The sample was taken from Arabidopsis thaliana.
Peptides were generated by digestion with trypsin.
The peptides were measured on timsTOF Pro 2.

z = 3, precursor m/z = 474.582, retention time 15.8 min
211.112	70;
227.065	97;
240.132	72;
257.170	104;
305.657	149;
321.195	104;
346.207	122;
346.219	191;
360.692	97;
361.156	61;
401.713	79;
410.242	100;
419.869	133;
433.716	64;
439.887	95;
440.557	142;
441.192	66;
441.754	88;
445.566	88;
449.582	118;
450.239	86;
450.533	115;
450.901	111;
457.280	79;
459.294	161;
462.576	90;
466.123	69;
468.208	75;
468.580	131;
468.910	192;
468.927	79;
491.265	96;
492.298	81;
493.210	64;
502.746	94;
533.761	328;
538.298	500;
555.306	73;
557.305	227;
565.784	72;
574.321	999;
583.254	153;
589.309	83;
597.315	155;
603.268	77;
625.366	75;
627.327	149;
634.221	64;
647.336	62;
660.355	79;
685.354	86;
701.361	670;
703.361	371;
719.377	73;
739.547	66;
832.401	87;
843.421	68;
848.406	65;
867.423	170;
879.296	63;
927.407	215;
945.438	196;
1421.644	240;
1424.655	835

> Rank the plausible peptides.
EVKAQYEDIAQK
Confidence: 0.99
Could also be: none

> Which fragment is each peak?
| m/z | ion |
|---|---|
| 346.207 | y3 |
| 410.242 | b4-H2O |
| 433.716 | y7^2+ |
| 459.294 | y4 |
| 468.580 | precursor-H2O^3+ |
| 468.910 | precursor-NH3^3+ |
| 491.265 | int(KAQY) |
| 538.298 | b5-H2O |
| 574.321 | y5 |
| 597.315 | y10^2+ |
| 685.354 | y6-H2O |
| 701.361 | b6-H2O |
| 703.361 | y6 |
| 719.377 | b6 |
| 848.406 | b7 |
| 945.438 | b8-H2O |

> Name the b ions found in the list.
b6 and b7.